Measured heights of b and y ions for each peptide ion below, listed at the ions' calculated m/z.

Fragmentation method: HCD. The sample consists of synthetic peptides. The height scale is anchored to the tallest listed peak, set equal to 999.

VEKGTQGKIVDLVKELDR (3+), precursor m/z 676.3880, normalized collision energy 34
175.1190 999 y1
229.1183 255 b2
258.1448 55 b5++
290.1459 55 y2
322.1741 55 b6++
330.6874 144 y5++
403.2299 200 y3
414.2347 67 b4
436.7636 100 y7++
471.2744 55 b9++
494.2771 78 y8++
520.8086 100 b10++
532.2725 355 y4
543.8113 55 y9++
600.3533 477 y10++
643.3409 155 b6
660.3675 633 y5
684.3983 78 b13++
692.9116 100 y12++
759.4359 355 y6
807.4647 122 y14++
812.9670 111 b15++
828.4574 111 b8
835.9754 433 y15++
872.5200 200 y7
900.0229 333 y16++
987.5469 400 y8
1086.6154 333 y9
1199.6995 166 y10
1384.8158 100 y12

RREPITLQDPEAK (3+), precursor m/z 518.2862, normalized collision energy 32
147.1128 70 y1
218.1499 160 y2
221.6297 20 b3++
313.2095 20 b2
433.7640 10 b7++
444.2453 250 y4
497.7932 40 b8++
555.3067 999 b9++
556.3033 100 y10++
603.8331 20 b10++
668.3544 230 b11++
703.8730 40 b12++

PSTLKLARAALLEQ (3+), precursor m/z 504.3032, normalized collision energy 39
147.0764 999 y1
185.0921 208 b2
276.1190 28 y2
286.1397 278 b3
399.2238 69 b4
434.2742 69 b8++
469.7927 125 b9++
505.3113 486 b10++
527.3188 42 b5
561.8533 278 b11++
618.3953 42 b12++
640.4028 14 b6
1009.6153 97 b10
1122.6993 125 b11

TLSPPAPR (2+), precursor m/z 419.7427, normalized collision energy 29
175.1190 110 y1
215.1390 360 b2
220.6344 100 y4++
269.1608 529 y5++
272.1717 50 y2
302.1711 70 b3
312.6768 30 y6++
343.2088 60 y3
440.2616 759 y4
537.3143 579 y5
624.3464 999 y6
737.4304 10 y7

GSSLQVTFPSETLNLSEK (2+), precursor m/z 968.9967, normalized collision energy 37
145.0608 50 b2
147.1128 120 y1
232.0928 130 b3
276.1554 110 y2
345.1768 240 b4
363.1874 350 y3
473.2354 90 b5
476.2715 300 y4
559.2904 30 y10++
572.3038 110 b6
590.3144 549 y5
673.3515 20 b7
703.3985 210 y6
804.4462 240 y7
820.4199 40 b8
933.4888 90 y8
1020.5208 110 y9
1117.5735 999 y10
1264.6420 210 y11
1347.6791 40 b13
1365.6897 270 y12
1464.7581 90 y13

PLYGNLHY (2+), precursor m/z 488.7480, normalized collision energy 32
182.0812 220 y1
211.1441 490 b2
319.1401 929 y2
374.2074 50 b3
398.2110 40 b7++
431.2289 20 b4
432.2242 110 y3
440.2216 20 y7++
545.2719 90 b5
546.2671 80 y4
603.2885 400 y5
658.3559 140 b6
766.3519 999 y6
879.4359 420 y7

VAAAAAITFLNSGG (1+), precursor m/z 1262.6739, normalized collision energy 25
313.1870 30 b4
334.1357 40 y4
384.2242 90 b5
447.2198 30 y5
455.2613 539 b6
568.3453 799 b7
594.2882 90 y6
669.3930 450 b8
695.3359 460 y7
808.4199 220 y8
816.4614 909 b9
879.4570 120 y9
929.5455 999 b10
950.4942 60 y10
1021.5313 40 y11
1043.5884 400 b11
1092.5684 60 y12
1130.6205 789 b12
1187.6418 140 b13

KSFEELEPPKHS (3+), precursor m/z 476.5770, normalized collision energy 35
106.0499 70 y1
216.1343 20 b2
234.6319 10 y4++
243.1088 290 y2
283.1583 390 y5++
363.2027 50 b3
371.2037 50 y3
468.2565 300 y4
492.2453 80 b4
533.2642 10 y9++
565.3093 999 y5
621.2878 390 b5
650.3144 10 y11++
694.3519 20 y6
734.3719 240 b6
807.4359 20 y7
863.4146 60 b7
936.4785 10 y8

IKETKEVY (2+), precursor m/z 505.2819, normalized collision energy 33
182.0812 709 y1
242.1863 220 b2
281.1496 160 y2
320.1711 30 y5++
365.2107 40 b6++
371.2289 140 b3
410.1922 30 y3
414.7449 110 b7++
448.7398 999 y7++
472.2766 30 b4
538.2871 180 y4
600.3715 40 b5
639.3348 270 y5
729.4141 110 b6
768.3774 629 y6
828.4825 120 b7
896.4724 370 y7

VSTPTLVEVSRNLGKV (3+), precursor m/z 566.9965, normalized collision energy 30
118.0863 70 y1
187.1077 160 b2
246.1812 60 y2
303.2027 80 y3
387.2350 20 y7++
416.2867 10 y4
436.7693 50 y8++
501.2906 90 y9++
550.8248 190 y10++
599.3399 20 b6
607.3668 160 y11++
657.8906 250 y12++
698.4083 140 b7
698.8934 80 b13++
706.4170 999 y13++
756.9409 300 y14++
773.4628 80 y7
791.4516 60 b15++
800.4568 290 y15++
872.5312 60 y8
1001.5738 130 y9
1100.6422 100 y10
1213.7263 30 y11
1314.7739 10 y12

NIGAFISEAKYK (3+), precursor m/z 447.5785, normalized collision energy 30
147.1128 80 y1
228.1343 140 b2
255.1577 60 y4++
285.1557 30 b3
310.1761 150 y2
356.1928 20 b4
363.1951 90 y6++
419.7371 110 y7++
438.2711 90 y3
493.2713 150 y8++
509.3082 220 y4
528.7899 50 y9++
557.3006 190 y10++
638.3508 170 y5
725.3828 999 y6
838.4669 350 y7
985.5353 100 y8

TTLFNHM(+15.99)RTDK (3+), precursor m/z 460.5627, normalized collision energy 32
147.1128 200 y1
203.1026 544 b2
260.1479 11 y4++
333.6656 11 y5++
363.1874 67 y3
402.1951 200 y6++
459.2165 344 y7++
519.2885 111 y4
532.7507 777 y8++
559.7742 11 b9++
577.2980 22 b5
589.2928 999 y9++
639.8166 355 y10++
666.3239 133 y5
803.3829 133 y6
917.4258 111 y7
1064.4941 55 y8

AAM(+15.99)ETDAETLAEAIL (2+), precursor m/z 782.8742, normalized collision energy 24
132.1019 100 y1
245.1860 725 y2
290.1169 100 b3
316.2231 100 y3
419.1595 125 b4
445.2657 100 y4
516.3028 125 y5
520.2072 150 b5
635.2341 225 b6
706.2712 225 b7
730.4345 75 y7
835.3138 400 b8
936.3615 275 b9
1049.4456 575 b10
1120.4827 425 b11
1249.5253 450 b12
1320.5624 999 b13